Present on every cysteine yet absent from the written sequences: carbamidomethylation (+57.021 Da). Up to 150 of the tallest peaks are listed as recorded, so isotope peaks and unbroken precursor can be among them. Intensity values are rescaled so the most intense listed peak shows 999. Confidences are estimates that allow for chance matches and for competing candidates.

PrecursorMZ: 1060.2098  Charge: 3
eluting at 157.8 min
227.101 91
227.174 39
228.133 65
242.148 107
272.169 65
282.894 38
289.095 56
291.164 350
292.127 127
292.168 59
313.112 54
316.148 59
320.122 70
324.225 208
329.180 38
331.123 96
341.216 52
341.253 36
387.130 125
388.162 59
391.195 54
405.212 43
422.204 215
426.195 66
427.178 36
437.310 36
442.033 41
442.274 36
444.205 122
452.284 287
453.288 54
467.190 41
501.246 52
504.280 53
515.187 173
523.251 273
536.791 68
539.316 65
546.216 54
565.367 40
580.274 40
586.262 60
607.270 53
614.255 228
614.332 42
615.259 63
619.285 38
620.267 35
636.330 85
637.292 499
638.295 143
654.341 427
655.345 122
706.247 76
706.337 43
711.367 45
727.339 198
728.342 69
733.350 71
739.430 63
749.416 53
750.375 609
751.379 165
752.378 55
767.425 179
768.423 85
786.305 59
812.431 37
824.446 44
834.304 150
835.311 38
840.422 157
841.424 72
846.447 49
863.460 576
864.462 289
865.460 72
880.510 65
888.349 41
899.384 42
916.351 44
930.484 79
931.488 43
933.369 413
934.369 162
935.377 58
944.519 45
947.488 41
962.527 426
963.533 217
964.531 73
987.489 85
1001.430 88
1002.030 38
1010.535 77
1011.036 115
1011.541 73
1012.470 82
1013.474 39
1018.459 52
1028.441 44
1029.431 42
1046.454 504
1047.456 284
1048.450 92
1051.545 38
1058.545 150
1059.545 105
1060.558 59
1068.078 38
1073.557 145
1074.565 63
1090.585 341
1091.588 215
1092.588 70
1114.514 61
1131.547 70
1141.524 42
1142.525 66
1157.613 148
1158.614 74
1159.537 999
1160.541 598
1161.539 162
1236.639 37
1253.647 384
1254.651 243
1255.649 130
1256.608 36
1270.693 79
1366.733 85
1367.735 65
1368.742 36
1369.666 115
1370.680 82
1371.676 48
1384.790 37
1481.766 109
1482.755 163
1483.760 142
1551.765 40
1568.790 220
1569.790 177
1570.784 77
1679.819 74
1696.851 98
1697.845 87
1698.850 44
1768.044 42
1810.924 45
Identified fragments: 227.10 -> internal PE | 227.17 -> internal LL | 228.13 -> internal QV | 242.15 -> internal LQ | 289.10 -> internal CQ | 291.16 -> y3 | 292.13 -> a3 | 292.17 -> y3 iso1 | 313.11 -> internal QSD-H2O | 316.15 -> internal SDL | 320.12 -> b3 | 324.23 -> internal LLP | 329.18 -> internal LQS | 331.12 -> internal QSD | 341.22 -> internal QVL | 387.13 -> internal PEC | 388.16 -> internal CQV | 391.20 -> internal YQV | 405.21 -> internal LYQ | 422.20 -> y4 | 437.31 -> internal LLPL | 444.21 -> internal LQSD | 452.28 -> internal PLLQ | 453.29 -> internal PLLQ iso1 | 501.25 -> internal CQVL | 504.28 -> internal LYQV | 515.19 -> internal PECQ | 523.25 -> y5 | 536.79 -> y10-H2O²⁺ | 539.32 -> internal PLLQS | 546.22 -> b5 | 614.26 -> internal PECQV | 615.26 -> internal PECQV iso1 | 619.29 -> y6-H2O | 620.27 -> y6-NH3 | 637.29 -> y6 | 638.30 -> y6 iso1 | 654.34 -> internal PLLQSD | 655.35 -> internal PLLQSD iso1 | 706.25 -> b6 | 727.34 -> internal PECQVL | 728.34 -> internal PECQVL iso1 | 733.35 -> y7-NH3 | 750.38 -> y7 | 751.38 -> y7 iso1 | 752.38 -> y7 iso2 | 834.30 -> b7 | 835.31 -> b7 iso1 | 863.46 -> y8 | 864.46 -> y8 iso1 | 865.46 -> y8 iso2 | 916.35 -> b8-NH3 | 933.37 -> b8 | 934.37 -> b8 iso1 | 935.38 -> b8 iso2 | 944.52 -> y9-H2O | 962.53 -> y9 | 963.53 -> y9 iso1 | 964.53 -> y9 iso2 | 1002.03 -> y18-NH3²⁺ | 1010.54 -> y18²⁺ | 1011.04 -> y18²⁺ iso1 | 1011.54 -> y18²⁺ iso2 | 1018.46 -> a9 | 1028.44 -> b9-H2O | 1029.43 -> b9-NH3 | 1046.45 -> b9 | 1047.46 -> b9 iso1 | 1048.45 -> b9 iso2 | 1073.56 -> y10-NH3 | 1074.57 -> y10-NH3 iso1 | 1090.59 -> y10 | 1091.59 -> y10 iso1 | 1092.59 -> y10 iso2 | 1131.55 -> a10 | 1141.52 -> b10-H2O | 1159.54 -> b10 | 1160.54 -> b10 iso1 | 1161.54 -> b10 iso2 | 1253.65 -> y11 | 1254.65 -> y11 iso1 | 1255.65 -> y11 iso2 | 1366.73 -> y12 | 1367.74 -> y12 iso1 | 1368.74 -> y12 iso2 | 1369.67 -> b12 | 1370.68 -> b12 iso1 | 1371.68 -> b12 iso2 | 1481.77 -> y13 | 1482.76 -> b13 | 1483.76 -> b13 iso1 | 1551.77 -> y14-NH3 | 1568.79 -> y14 | 1569.79 -> y14 iso1 | 1570.78 -> y14 iso2 | 1696.85 -> y15 | 1697.85 -> y15 iso1 | 1698.85 -> y15 iso2
Top candidate: FGDPECQVLLPLLQSDLYQVILNTMSGK
Conf.: 99%
PTMs: only the fixed ones
Calculated monoisotopic mass: 3177.6090 Da
Mass error: -0.5 ppm
Matched intensity: 82%
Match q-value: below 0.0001
Source protein: Trifunctional purine biosynthetic protein adenosine-3 (GART, A0A671XRT1)

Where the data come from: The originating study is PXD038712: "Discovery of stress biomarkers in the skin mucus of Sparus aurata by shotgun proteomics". The sample under study is from Sparus aurata. The sample: material: skin mucus; treatment: hypoxia. Proteolytic enzyme: trypsin. Instrument of acquisition: Q Exactive.